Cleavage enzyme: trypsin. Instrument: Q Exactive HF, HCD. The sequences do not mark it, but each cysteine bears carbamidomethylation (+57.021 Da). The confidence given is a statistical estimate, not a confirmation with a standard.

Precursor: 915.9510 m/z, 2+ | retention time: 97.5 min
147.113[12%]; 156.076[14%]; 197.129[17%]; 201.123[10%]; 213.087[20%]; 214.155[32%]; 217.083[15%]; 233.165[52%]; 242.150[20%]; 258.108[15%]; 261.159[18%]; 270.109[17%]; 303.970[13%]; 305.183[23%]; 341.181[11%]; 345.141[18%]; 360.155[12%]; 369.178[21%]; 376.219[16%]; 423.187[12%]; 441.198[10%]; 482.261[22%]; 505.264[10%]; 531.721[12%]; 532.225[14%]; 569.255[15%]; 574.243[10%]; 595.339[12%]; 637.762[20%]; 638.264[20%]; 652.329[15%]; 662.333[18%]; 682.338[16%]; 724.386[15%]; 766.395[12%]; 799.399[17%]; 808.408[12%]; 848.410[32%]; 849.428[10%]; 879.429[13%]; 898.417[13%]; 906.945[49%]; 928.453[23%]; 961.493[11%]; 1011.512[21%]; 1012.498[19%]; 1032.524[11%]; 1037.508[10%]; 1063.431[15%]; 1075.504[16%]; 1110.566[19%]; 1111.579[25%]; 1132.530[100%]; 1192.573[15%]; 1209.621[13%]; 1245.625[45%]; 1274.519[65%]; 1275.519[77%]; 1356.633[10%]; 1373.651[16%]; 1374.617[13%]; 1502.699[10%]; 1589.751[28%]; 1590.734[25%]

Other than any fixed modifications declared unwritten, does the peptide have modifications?
The answer is no.

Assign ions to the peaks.
147.11 -> y1 +K; 305.18 -> y3 +SA; 376.22 -> y4 +A; 505.26 -> y5 +E; 652.33 -> y6 +F; 799.40 -> y7 +F; 928.45 -> y8 +E; 1075.50 -> y9 +F; 1132.53 -> y10 +G; 1245.63 -> y11 +L; 1502.70 -> y13 +EQ; 1589.75 -> y14 +S; 242.15 -> b2 +QL; 201.12 -> y2-NH3; 1356.63 -> y12-NH3; 441.20 -> b4-NH3; 569.26 -> b5-NH3; 682.34 -> b6-NH3; 214.16 -> a2; 906.95 -> p-H2O 2+; 345.14 -> internal SEQ

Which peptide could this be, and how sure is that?
QLSEQLGFEFFEASAK (firm)
Probably mixed in: FISDTEIVTSSGDTTCALWDLETGK (3+, m/z 916.10): 261.16 -> b2; 662.33 -> y6; 848.41 -> y7; 961.49 -> y8; 1192.57 -> y10